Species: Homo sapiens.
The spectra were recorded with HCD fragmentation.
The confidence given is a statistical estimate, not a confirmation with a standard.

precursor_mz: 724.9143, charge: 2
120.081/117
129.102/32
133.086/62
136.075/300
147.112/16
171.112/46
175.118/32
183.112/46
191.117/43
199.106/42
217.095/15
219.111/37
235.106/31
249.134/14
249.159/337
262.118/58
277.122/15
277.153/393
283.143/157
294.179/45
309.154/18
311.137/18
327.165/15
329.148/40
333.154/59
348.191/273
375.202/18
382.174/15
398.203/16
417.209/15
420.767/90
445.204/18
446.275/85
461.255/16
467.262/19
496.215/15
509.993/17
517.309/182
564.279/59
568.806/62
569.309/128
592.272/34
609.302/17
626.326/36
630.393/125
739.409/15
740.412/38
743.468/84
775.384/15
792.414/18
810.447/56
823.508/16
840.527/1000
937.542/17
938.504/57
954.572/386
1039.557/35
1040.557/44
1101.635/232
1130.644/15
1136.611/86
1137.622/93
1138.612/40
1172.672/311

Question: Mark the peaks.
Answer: 175.118 is y1 +R, 446.275 is y4 +GTI, 517.309 is y5 +A, 630.393 is y6 +L, 743.468 is y7 +L, 840.527 is y8 +P, 420.767 is y8 2+, 954.572 is y9 +N, 1101.635 is y10 +F, 1172.672 is y11 +A, 277.153 is b2 +LY, 348.191 is b3 +A, 609.302 is b5 +FN, 823.508 is y8-NH3, 937.542 is y9-NH3, 592.272 is b5-NH3, 249.159 is a2, 191.117 is internal-AF-CO, 219.111 is internal-AF, 235.106 is internal-YA, 262.118 is internal-FN, 333.154 is internal-AFN, 382.174 is internal-YAF, 496.215 is internal-YAFN, 120.081 is imm F, 136.075 is imm Y

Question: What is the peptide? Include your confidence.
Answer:
- LYAFNPLLAGTIR, very strong

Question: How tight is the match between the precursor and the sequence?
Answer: The mass error is -3.2 ppm, as the calculated m/z is 724.9166.